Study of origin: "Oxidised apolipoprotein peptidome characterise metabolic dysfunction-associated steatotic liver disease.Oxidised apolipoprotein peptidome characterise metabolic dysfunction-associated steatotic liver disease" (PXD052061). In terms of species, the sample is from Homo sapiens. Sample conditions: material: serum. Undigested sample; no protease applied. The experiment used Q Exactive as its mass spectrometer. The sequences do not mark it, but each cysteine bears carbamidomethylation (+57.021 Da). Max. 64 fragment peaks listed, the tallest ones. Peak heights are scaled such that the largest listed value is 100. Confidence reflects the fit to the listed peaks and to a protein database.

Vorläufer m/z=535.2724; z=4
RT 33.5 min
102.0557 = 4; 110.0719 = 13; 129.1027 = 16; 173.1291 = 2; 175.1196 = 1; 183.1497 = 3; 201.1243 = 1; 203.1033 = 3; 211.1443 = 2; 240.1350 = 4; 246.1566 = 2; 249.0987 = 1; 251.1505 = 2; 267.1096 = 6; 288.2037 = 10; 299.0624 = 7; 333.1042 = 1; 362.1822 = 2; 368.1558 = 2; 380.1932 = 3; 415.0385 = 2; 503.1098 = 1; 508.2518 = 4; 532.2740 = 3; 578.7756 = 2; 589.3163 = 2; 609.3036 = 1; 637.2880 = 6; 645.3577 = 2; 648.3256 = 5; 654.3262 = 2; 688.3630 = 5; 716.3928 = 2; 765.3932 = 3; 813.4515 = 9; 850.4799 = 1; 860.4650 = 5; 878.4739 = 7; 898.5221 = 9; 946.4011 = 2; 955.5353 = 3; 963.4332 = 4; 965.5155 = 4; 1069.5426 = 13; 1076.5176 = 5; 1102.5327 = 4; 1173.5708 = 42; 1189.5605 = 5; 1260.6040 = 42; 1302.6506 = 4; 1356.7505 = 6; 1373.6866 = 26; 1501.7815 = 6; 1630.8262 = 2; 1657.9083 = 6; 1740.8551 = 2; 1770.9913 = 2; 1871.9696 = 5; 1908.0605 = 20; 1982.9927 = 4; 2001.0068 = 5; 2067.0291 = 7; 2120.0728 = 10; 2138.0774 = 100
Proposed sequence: HELQEKLSPLGEEMRDRA
Reliability: confident, 99%
Mass error: +0.9 ppm
Share of listed intensity explained: 67%
Organism: Homo sapiens
Precursor neutral mass: 2137.060 Da
Stretches of unproven order: G11-E13, M14-D16, R17-A18
Peak assignments: y_2 = 246.1566, y_5 = 648.3256, y_8 = 963.4332, y_9 = 1076.5176, y_10 = 1173.5708, y_11 = 1260.6040, y_12 = 1373.6866, y_13 = 1501.7815, y_14 = 1630.8262, y_16 = 1871.9696, y_17 = 2001.0068, b_2 = 267.1096, b_3 = 380.1932, b_4 = 508.2518, b_6 = 765.3932, b_7 = 878.4739, b_8 = 965.5155, y_8-NH3 = 946.4011, y_10-NH3(2+) = 578.7756, y_17-H2O = 1982.9927, b_2-H2O = 249.0987, b_3-H2O = 362.1822, b_7-H2O = 860.4650, a_7 = 850.4799, p(2+) = 1069.5426, p = 2138.0774, LS-CO internal = 173.1291, PL-CO internal = 183.1497, LS internal = 201.1243, PL internal = 211.1443, immonium E = 102.0557, immonium H = 110.0719